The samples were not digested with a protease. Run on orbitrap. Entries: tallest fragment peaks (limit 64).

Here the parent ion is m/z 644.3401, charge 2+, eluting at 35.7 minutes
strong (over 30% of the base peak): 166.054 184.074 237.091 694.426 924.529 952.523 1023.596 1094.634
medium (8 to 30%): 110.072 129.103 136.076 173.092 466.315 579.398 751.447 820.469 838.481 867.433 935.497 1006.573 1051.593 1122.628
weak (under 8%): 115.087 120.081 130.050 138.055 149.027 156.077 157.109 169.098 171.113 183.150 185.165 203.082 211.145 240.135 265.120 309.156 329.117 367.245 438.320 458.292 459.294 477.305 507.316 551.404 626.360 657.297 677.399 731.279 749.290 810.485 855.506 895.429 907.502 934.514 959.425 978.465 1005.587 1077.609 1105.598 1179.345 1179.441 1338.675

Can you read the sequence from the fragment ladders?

Neutral precursor mass: 1286.666 Da, from m/z 644.3401 at charge 2+.

b series from the N-terminal end, starting value H+ (1.007):
b(n) 367.245: +366.238 = an unassigned stretch
b(n) 466.315: +99.070 = V
b(n) 579.398: +113.083 = L/I
b(n) 694.426: +115.028 = D
b(n) 751.447: +57.021 = G
b(n) 838.481: +87.034 = S
b(n) 952.523: +114.042 = N
b(n) 1051.593: +99.070 = V
b(n) 1122.628: +71.035 = A
End of the b ladder to MH+ - H2O: 147.03 = M(+15.99)

So far the sequence reads (366.238 Da)VLDGSNVAM[Oxidation], with masses in place of the unread parts. Leu and Ile weigh the same, so both are written L.

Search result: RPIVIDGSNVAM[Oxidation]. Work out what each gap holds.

RPI accounts for the 366.238 gap (calc. 366.238).
Total: 1286.665 Da calculated, 1286.666 Da from the precursor.

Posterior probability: 99%
Fragment matches: 166.05 is y1, 171.11 is internal VA, 173.09 is y2-CH4SO, 183.15 is internal PI-CO, 211.15 is internal PI, 237.09 is y2, 367.25 is b3, 438.32 is a4, 466.32 is b4, 551.40 is a5, 579.40 is b5, 677.40 is b6-NH3, 694.43 is b6, 751.45 is b7, 810.49 is a8, 820.47 is b8-H2O, 838.48 is b8, 924.53 is a9, 934.51 is b9-H2O, 935.50 is b9-NH3, 952.52 is b9, 1023.60 is a10, 1051.59 is b10, 1094.63 is a11, 1105.60 is b11-NH3, 1122.63 is b11